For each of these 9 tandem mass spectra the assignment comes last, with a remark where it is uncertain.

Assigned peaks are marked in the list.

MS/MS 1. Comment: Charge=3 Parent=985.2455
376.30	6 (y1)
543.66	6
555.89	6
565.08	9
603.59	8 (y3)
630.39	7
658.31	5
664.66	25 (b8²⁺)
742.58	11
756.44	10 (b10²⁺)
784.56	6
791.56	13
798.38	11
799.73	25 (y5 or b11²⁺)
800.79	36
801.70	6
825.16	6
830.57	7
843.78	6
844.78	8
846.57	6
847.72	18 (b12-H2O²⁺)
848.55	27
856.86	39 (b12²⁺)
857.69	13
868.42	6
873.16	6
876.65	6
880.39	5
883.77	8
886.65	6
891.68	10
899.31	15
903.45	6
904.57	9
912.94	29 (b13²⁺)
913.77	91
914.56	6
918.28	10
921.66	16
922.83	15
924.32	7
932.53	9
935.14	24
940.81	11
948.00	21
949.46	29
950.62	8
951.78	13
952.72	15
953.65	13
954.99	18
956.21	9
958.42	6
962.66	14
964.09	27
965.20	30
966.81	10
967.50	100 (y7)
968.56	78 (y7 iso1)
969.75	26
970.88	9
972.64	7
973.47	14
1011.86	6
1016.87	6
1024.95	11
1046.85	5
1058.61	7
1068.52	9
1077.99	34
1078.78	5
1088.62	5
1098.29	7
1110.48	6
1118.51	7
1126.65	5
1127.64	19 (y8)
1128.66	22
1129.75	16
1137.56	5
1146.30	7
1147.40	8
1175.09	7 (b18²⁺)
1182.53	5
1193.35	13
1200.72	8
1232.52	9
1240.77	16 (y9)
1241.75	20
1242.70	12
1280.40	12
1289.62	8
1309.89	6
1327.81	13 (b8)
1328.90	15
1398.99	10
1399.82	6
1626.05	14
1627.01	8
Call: (tmt)-SEK(tmt)PVSIQPSSILC(cam)PAPVLNK(tmt) selected as M+2
Confidence in the match: moderate
Close rivals: (tmt)-SEK(tmt)PVSIQPSSILC(cam)PAPVLN(deam)K(tmt) selected as M+1, very low
The extra dalton could be deamidation or an isotope peak.
Protein's organism: Mus musculus

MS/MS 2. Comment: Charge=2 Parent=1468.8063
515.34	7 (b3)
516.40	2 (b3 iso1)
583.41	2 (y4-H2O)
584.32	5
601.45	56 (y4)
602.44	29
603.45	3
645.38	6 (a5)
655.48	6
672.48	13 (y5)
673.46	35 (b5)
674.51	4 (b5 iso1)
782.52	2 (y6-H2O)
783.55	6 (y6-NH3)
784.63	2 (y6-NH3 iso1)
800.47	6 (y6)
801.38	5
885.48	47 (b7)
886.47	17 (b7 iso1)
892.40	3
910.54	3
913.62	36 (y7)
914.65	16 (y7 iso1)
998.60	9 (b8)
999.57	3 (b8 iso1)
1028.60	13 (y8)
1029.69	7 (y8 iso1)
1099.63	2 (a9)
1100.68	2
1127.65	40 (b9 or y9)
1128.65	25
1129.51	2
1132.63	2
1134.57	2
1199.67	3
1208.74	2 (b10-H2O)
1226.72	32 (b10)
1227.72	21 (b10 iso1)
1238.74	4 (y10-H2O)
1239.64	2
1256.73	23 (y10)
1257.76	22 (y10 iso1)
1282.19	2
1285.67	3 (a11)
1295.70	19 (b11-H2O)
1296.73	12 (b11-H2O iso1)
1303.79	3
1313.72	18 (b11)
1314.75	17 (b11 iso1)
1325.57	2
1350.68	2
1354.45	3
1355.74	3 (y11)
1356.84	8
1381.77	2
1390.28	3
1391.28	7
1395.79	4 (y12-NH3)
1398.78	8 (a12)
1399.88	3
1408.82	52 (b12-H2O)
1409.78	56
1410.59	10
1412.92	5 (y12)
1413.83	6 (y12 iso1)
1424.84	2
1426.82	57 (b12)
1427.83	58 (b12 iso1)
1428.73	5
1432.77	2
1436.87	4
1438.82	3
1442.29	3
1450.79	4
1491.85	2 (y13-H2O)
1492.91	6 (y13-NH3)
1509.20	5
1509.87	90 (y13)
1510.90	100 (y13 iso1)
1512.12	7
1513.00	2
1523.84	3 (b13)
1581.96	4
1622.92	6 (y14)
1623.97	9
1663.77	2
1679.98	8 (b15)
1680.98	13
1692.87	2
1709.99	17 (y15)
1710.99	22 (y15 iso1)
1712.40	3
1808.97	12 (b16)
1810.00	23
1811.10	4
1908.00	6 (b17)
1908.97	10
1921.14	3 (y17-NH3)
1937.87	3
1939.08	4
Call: (tmt)-GEVSAPDLEVSLPGVEVDIQAPGAK(tmt) selected as M+1
Confidence in the match: high
Cleavages seen: 16 of 24
Protein's organism: Mus musculus

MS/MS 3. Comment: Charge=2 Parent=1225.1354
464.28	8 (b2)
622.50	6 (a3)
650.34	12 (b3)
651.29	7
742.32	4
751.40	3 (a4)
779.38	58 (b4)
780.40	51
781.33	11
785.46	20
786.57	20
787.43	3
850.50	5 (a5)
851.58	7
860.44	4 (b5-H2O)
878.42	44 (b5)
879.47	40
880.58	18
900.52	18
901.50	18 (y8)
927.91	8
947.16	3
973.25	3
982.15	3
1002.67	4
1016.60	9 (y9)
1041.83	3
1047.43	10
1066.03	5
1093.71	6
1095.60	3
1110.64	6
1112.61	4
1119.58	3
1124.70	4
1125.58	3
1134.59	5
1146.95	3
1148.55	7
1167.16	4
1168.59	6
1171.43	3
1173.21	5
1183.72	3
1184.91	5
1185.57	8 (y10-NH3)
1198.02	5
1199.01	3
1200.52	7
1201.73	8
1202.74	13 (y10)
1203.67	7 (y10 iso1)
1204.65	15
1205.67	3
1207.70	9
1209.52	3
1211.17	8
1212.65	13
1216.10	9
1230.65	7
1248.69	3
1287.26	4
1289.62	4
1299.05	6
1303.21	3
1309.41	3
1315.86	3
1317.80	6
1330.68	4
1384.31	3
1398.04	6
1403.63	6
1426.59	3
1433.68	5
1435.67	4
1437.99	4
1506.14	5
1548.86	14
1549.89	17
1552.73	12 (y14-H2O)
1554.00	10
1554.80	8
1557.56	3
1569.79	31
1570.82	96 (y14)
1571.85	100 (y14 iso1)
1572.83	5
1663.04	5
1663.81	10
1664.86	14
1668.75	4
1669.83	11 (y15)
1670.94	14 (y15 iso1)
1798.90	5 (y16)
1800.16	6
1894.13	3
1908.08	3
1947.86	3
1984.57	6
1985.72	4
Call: (tmt)-SFWEVPASIWDDINN(deam)VGLR selected as M+1
Confidence in the match: low
Close rivals: (tmt)-SFWEVPASIWDDIN(deam)NVGLR selected as M+1, very low; (tmt)-SFWEVPASIWDDINNVGLR selected as M+2, very low
The extra dalton could be deamidation or an isotope peak.

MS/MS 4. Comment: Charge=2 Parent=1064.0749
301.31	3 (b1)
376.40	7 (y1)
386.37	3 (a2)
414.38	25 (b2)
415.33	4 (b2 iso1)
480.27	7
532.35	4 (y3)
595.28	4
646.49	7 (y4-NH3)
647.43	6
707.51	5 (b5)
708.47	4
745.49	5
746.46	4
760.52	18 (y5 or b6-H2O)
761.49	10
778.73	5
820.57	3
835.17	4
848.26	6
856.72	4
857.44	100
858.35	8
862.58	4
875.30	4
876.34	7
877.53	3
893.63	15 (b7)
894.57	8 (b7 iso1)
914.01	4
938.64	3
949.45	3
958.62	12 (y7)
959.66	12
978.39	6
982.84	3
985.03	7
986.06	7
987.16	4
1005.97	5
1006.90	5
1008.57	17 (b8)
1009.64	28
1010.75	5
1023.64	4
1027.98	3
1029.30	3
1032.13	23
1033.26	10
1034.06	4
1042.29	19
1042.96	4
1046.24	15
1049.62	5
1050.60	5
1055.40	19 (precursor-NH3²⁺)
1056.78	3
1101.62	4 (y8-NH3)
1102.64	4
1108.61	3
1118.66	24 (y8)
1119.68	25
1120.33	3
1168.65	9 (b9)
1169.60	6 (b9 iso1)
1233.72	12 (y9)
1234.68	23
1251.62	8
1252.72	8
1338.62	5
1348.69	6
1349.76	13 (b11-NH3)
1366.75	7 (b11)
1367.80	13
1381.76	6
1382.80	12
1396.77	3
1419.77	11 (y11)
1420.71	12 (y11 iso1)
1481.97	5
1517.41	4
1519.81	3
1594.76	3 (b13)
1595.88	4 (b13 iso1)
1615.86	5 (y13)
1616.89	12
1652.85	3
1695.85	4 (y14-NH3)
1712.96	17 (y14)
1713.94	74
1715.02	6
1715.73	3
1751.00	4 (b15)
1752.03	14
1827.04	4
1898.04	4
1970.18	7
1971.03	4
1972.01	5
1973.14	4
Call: (tmt)-ALPPVADDC(cam)PTPMGVK(tmt) selected as M+1
Confidence in the match: high
Cleavages seen: 10 of 15
Protein's organism: Mus musculus

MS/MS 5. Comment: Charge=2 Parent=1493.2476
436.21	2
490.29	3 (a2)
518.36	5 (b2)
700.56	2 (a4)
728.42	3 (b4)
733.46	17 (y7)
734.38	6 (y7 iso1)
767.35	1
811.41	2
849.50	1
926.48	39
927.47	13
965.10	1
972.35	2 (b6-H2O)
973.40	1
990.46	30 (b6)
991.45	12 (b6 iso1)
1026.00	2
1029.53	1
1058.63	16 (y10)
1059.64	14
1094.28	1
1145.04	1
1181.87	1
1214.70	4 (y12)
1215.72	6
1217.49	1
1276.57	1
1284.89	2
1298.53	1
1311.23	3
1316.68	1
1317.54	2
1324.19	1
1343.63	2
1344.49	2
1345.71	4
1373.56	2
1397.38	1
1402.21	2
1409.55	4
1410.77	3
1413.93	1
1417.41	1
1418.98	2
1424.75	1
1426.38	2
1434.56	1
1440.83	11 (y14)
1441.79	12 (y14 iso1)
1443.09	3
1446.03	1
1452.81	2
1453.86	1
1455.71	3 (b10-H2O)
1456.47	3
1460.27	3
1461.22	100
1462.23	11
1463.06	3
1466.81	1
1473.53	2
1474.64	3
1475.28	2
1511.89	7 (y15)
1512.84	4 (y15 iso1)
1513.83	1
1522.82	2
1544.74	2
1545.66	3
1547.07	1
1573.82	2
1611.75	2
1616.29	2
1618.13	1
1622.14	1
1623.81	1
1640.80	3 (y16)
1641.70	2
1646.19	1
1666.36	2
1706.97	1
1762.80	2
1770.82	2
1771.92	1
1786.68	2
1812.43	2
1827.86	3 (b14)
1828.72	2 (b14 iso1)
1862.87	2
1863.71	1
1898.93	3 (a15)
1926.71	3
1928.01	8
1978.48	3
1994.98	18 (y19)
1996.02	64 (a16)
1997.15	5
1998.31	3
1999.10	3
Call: (tmt)-QC(cam)PIM(ox)DPAWEAPEGVPIDAIIFGGR selected as M+1
Confidence in the match: very high
Cleavages seen: 10 of 24
Protein's organism: Mus musculus

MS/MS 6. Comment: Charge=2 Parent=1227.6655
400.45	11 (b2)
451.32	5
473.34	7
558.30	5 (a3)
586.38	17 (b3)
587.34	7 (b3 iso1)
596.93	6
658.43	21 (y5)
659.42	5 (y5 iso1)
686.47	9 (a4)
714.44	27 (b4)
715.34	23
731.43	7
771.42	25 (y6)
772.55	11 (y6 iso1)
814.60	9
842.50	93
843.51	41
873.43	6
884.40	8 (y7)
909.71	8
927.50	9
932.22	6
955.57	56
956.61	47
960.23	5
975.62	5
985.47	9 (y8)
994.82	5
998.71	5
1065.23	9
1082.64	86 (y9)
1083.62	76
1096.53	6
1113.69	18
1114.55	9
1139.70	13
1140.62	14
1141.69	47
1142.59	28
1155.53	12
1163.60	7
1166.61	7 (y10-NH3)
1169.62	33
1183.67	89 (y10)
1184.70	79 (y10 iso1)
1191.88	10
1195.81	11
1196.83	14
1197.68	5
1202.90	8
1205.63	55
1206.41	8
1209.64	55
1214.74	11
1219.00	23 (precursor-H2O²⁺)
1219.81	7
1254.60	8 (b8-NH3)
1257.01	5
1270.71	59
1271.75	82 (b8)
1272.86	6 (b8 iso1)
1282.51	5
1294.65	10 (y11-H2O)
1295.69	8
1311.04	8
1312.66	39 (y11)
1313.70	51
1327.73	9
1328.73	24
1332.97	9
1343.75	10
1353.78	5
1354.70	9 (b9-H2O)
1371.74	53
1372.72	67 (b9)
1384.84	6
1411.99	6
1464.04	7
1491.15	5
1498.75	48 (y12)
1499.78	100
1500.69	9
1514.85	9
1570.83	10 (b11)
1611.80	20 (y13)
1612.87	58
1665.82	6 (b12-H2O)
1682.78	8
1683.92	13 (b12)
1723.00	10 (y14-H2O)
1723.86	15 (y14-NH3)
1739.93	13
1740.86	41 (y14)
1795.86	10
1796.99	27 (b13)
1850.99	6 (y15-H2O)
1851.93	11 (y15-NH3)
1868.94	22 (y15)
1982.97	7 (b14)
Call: (tmt)-GLWQQ(deam)LWETPTLLWEAPR
Confidence in the match: moderate
Close rivals: (tmt)-GLWQ(deam)QLWETPTLLWEAPR, very low; (tmt)-GLWQQLWETPTLLWEAPR selected as M+1, very low
The extra dalton could be deamidation or an isotope peak.
Protein's organism: Mus musculus

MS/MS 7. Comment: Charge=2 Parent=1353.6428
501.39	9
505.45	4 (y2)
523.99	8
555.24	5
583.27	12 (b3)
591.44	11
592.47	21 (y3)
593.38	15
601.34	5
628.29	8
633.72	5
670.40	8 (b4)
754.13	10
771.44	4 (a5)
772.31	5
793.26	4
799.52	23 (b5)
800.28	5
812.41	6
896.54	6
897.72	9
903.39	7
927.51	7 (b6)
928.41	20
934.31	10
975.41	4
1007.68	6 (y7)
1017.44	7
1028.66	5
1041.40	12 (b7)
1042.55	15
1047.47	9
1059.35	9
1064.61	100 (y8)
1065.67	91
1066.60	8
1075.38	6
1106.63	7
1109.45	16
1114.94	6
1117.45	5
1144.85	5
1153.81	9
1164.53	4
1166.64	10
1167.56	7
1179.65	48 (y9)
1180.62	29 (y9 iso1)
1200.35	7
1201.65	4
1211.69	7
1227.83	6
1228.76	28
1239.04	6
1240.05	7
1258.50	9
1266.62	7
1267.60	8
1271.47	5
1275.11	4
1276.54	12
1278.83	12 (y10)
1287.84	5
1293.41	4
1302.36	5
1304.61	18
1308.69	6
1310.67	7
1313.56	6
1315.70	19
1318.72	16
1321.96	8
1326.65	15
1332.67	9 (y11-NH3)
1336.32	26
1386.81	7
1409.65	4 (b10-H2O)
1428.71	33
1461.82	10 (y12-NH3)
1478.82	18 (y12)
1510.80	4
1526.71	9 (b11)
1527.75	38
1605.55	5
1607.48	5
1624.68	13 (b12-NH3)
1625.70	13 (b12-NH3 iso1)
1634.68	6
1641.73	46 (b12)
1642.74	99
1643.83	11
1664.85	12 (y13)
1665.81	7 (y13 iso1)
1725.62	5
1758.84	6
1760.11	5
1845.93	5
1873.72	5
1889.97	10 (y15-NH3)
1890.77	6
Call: (tmt)-HSESEQNWEAVDGSQAESEK(tmt) selected as M+1
Confidence in the match: high
Cleavages seen: 12 of 19
Protein's organism: Mus musculus

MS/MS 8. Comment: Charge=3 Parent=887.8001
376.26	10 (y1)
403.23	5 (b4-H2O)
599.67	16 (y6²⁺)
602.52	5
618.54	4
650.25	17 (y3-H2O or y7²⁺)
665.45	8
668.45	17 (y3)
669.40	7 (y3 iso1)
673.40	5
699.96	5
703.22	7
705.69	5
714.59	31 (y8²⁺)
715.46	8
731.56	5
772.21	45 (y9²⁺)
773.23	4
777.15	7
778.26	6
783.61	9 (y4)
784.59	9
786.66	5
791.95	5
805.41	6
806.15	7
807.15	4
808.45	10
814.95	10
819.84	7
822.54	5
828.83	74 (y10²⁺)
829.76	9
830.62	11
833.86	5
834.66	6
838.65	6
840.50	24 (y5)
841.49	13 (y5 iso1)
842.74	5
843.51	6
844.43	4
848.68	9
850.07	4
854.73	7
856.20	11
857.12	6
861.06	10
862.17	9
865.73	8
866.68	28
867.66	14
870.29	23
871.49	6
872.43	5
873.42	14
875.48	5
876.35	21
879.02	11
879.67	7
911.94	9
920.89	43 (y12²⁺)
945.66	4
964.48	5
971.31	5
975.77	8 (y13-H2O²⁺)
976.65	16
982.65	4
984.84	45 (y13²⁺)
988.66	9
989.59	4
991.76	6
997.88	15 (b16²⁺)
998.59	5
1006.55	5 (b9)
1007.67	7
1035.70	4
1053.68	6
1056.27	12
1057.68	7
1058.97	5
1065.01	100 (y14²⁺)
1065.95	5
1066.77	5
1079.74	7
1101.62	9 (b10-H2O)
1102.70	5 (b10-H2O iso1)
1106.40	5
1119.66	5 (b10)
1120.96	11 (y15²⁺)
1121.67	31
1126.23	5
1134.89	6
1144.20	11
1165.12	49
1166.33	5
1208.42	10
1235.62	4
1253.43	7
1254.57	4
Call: YGISLC(cam)QAILDETK(tmt)GDYEK(tmt)
Confidence in the match: very high
Cleavages seen: 12 of 18
Protein's organism: Mus musculus

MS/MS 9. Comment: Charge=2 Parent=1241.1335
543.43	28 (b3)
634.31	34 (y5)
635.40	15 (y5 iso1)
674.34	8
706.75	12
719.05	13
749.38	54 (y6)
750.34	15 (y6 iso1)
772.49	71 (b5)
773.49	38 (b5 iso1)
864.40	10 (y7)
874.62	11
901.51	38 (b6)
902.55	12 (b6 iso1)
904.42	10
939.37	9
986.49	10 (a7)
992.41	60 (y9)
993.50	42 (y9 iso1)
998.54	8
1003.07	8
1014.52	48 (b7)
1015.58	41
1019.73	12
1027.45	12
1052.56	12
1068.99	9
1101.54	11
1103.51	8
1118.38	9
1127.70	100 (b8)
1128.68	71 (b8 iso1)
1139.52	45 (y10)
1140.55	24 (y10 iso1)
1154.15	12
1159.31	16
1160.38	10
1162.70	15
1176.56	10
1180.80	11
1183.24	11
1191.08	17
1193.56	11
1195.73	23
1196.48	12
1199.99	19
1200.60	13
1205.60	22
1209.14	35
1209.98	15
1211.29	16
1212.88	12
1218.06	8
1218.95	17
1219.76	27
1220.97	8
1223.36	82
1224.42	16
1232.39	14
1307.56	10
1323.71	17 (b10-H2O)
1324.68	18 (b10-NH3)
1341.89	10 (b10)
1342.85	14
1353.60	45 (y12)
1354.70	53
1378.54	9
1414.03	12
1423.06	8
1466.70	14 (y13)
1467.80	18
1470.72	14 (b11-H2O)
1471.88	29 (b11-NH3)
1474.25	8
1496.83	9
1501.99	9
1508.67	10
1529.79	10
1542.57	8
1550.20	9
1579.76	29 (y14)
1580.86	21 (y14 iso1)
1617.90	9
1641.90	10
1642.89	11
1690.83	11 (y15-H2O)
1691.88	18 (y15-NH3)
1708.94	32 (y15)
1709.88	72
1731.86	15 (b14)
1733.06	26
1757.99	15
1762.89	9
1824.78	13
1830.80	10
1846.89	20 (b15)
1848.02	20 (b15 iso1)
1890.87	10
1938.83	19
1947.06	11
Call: (tmt)-ELANDELILTFGADDVVC(cam)TR selected as M+1
Confidence in the match: very high
Cleavages seen: 10 of 19
Protein's organism: Mus musculus

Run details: In terms of species, the sample is from Mus musculus. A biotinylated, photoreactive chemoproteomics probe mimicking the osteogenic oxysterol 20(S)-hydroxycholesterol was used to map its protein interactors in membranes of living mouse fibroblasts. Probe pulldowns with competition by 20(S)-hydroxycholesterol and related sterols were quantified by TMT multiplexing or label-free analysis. The proteins had been digested by trypsin. Frag. method: CID. Fragment masses are of low resolution, good to about 0.5 m/z.